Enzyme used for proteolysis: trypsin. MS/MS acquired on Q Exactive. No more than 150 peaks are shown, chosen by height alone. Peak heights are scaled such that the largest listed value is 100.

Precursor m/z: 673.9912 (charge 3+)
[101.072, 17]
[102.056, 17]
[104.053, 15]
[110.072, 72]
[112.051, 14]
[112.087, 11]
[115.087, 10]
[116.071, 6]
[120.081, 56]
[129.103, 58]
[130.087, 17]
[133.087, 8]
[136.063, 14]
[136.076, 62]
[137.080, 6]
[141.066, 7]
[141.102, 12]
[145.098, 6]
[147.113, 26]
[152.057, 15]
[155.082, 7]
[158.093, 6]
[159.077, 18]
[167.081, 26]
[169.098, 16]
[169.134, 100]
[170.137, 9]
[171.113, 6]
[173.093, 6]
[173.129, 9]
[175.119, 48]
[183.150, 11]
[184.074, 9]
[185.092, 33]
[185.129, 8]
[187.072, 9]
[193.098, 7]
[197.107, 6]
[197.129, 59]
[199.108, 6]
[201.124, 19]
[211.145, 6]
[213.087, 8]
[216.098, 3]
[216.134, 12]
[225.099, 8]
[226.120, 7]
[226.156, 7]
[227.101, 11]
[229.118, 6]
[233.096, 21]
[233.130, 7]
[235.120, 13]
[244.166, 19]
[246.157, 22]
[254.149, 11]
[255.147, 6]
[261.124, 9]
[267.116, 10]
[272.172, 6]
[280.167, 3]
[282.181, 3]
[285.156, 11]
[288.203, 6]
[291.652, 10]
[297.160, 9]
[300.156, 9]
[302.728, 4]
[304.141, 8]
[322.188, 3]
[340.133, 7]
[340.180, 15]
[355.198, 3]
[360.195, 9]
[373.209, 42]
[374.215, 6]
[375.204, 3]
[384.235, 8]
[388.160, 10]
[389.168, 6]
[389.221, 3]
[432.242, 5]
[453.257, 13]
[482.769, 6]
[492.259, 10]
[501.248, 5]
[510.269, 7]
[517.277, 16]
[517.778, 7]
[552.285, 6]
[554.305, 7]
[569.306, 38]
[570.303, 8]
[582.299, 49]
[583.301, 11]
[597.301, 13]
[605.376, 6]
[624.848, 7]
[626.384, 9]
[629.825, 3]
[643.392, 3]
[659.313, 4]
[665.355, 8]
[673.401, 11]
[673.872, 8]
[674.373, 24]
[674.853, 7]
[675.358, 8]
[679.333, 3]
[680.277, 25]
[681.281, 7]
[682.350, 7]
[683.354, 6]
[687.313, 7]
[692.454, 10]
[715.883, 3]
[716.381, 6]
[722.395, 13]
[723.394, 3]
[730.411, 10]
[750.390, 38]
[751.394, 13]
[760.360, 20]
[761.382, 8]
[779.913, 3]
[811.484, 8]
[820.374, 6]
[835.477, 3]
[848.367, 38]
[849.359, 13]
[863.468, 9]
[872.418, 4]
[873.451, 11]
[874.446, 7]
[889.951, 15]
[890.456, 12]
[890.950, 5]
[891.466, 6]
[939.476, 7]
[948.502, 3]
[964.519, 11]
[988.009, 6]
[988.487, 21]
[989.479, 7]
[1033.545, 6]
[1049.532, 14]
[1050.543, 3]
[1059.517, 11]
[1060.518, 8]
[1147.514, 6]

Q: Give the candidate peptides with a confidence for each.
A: RVQS(+79.97)EPALADLYSHPEK (99%)

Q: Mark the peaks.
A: 101.07 = immonium Q; 102.06 = immonium E; 110.07 = immonium H; 112.09 = immonium R-NH3; 120.08 = b2-NH3^2; 129.10 = y1-H2O; 130.09 = y1-NH3; 136.08 = immonium Y; 137.08 = immonium Y M+1; 147.11 = y1; 267.12 = b4-H2O^2; 282.18 = int. PAL; 291.65 = b5-H3PO4^2; 300.16 = int. LAD; 340.18 = b6-H3PO4^2; 355.20 = y3-H2O; 373.21 = y3; 374.22 = y3 M+1; 384.24 = b3; 388.16 = int. YSH; 432.24 = b8-H3PO4^2; 453.26 = b4-H3PO4; 492.26 = y4-H2O; 501.25 = int. LYSH; 510.27 = y4; 582.30 = b5-H3PO4; 583.30 = b5-H3PO4 M+1; 597.30 = y5; 680.28 = b5; 681.28 = b5 M+1; 750.39 = b7-H3PO4; 751.39 = b7-H3PO4 M+1; 760.36 = y6; 820.37 = a7; 848.37 = b7; 863.47 = b8-H3PO4; 873.45 = y7; 988.49 = y8; 1049.53 = b10-H3PO4; 1050.54 = b10-H3PO4 M+1; 1059.52 = y9; 1060.52 = y9 M+1; 1147.51 = b10

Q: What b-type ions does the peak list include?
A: b3, b5, b7 and b10.

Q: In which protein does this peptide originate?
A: Telomere silencing protein Zds1 (NCU09860, V5ILL7), residues 413 to 429.